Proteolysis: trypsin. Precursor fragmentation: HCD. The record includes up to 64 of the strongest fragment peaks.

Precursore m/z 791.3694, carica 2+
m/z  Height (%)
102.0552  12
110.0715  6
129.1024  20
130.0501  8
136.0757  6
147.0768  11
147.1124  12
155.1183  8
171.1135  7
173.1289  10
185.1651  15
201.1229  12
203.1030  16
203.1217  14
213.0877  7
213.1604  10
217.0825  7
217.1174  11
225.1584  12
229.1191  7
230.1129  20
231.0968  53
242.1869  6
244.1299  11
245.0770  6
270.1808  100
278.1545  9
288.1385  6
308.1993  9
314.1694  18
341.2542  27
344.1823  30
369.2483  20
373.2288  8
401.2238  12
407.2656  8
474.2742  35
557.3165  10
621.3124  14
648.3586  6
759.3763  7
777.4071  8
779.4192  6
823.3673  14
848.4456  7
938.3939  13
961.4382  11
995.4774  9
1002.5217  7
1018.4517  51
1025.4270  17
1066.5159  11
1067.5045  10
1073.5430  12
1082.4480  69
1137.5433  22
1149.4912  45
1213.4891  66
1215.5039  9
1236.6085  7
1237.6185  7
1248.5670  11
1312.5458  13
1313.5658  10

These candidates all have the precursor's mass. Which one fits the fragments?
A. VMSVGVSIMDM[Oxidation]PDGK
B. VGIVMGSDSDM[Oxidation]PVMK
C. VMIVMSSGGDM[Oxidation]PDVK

B, which is VGIVMGSDSDM[Oxidation]PVMK.

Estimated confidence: confident, 99%
Labelled peaks:
147.1124: y1 +K
278.1545: y2 +M
474.2742: y4 +PV
621.3124: y5 +M[Oxidation]
823.3673: y7 +SD
938.3939: y8 +D
1025.4270: y9 +S
1082.4480: y10 +G
1213.4891: y11 +M
1312.5458: y12 +V
270.1808: b3 +VGI
369.2483: b4 +V
557.3165: b6 +MG
759.3763: b8 +SD
961.4382: b10 +SD
1018.4517: y10-CH4SO
1149.4912: y11-CH4SO
1248.5670: y12-CH4SO
129.1024: a2
242.1869: a3
341.2542: a4
171.1135: internal GI
185.1651: internal IV-CO
213.1604: internal IV
288.1385: internal VMG
401.2238: internal GIVM